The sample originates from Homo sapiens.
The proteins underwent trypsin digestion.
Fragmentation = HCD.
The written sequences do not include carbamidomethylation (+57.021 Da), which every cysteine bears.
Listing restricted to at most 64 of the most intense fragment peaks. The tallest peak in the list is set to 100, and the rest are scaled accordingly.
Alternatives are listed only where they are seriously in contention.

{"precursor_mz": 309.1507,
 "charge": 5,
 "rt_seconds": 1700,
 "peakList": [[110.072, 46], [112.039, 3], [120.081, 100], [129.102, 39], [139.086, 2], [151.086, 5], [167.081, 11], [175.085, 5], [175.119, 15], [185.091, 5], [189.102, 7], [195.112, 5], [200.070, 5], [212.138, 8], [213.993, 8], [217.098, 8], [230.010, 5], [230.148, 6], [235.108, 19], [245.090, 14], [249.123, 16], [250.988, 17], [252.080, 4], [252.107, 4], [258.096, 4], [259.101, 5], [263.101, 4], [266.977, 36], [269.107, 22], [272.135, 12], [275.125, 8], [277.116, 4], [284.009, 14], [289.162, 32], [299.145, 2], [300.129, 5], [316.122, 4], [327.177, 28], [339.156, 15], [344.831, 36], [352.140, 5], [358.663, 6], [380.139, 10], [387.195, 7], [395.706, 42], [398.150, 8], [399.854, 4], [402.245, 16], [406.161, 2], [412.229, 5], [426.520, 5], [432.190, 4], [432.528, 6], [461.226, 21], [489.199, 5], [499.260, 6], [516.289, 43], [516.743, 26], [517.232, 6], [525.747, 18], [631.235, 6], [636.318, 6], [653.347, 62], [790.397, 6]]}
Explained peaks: 120.08 immonium F; 653.35 y5; 110.07 immonium H; 516.29 y4; 395.71 y6²⁺; 289.16 y2; 327.18 y5²⁺; 516.74 y8-H2O²⁺; 269.11 internal-MH; 461.23 y7²⁺; 235.11 internal-DF-CO; 525.75 y8²⁺; 249.12 internal-FE-CO; 402.25 y3; 175.12 y1; 272.14 y2-NH3; 380.14 internal-EMH-H2O; 212.14 b2-H2O; 275.13 internal-HH; 398.15 internal-EMH; 387.20 y6-NH3²⁺; 517.23 y8-NH3²⁺; 230.15 b2; 636.32 y5-NH3; 499.26 y4-NH3; 790.40 y6; 252.11 internal-HN; 277.12 internal-FE; 399.85 y9³⁺; 263.10 internal-DF
Assignment: KTDFEMHHNINR
Estimated confidence: near certain, 99%
Modified residues: none
Monoisotopic mass: 1540.7205 Da
From protein: Dedicator of cytokinesis protein 10 (DOCK10, Q96BY6)
Residues: 1965-1976
Protein's organism: Homo sapiens
Neutral mass: 1540.717 Da
Residues whose order the peaks leave open: K1-T2